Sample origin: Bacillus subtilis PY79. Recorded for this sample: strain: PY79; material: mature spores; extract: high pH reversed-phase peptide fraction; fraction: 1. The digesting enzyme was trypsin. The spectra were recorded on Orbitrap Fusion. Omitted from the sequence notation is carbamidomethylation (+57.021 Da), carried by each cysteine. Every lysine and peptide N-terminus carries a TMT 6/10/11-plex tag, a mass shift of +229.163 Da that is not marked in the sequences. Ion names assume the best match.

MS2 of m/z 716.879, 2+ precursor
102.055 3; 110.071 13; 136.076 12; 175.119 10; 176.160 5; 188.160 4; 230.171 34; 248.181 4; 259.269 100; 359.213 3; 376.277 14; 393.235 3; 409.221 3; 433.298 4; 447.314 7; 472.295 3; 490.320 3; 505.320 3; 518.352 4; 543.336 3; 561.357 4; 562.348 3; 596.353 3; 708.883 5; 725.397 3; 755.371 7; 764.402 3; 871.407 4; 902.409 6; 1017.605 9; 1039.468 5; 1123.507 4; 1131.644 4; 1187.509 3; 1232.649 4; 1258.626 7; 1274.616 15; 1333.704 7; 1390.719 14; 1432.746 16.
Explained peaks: none
Putative IDs: no reliable match